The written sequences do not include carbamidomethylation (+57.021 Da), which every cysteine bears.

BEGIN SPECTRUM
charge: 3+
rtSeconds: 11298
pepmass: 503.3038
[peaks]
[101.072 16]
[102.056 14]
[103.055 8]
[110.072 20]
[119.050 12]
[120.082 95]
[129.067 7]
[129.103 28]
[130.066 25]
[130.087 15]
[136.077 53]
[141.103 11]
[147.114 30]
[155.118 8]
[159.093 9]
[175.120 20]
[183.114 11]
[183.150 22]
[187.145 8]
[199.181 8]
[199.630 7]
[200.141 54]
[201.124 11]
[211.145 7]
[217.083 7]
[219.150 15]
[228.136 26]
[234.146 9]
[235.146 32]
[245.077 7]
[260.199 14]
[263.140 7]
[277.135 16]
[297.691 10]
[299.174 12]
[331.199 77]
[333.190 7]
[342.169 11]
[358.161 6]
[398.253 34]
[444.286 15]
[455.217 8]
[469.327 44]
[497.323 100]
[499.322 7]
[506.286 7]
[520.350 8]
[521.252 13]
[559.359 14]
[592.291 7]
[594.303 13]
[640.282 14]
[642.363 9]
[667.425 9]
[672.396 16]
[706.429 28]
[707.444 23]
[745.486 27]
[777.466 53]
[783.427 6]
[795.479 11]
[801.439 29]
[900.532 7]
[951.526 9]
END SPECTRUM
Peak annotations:
147.114: y1 +K
234.146: y2 +S
331.199: y3 +P
444.286: y4 +L
672.396: y6 +DI
801.439: y7 +E
398.253: b3 +RIQ
199.630: b3²⁺
497.323: b4 +V
297.691: b5²⁺ +P
951.526: b8 +IED
129.103: y1-H2O
130.087: y1-NH3
783.427: y7-H2O
469.327: a4
358.161: IED internal
455.217: PIED internal
101.072: Q immonium
102.056: E immonium
Proposed peptide: RIQVPIEDILPSK
Conf.: 0.99
Chemical formula: C68H118N18O20; Calculated monoisotopic mass: 1506.8770 Da; Mass error: +8.3 ppm; Backbone bonds with an ion: 10 of 12; Protein: Nuclear receptor coactivator 7 (NCOA7, Q8NI08); Residues: 636-648; Measured neutral mass: 1506.890 Da

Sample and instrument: In terms of species, the sample is from Homo sapiens. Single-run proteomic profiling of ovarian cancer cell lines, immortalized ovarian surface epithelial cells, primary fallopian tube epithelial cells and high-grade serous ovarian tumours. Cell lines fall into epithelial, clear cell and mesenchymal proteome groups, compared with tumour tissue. The sample: material: cell line; clinical group: cervical cancer; strain: ME180. Peptides were generated by digestion with trypsin. Note that fragmentation was by HCD.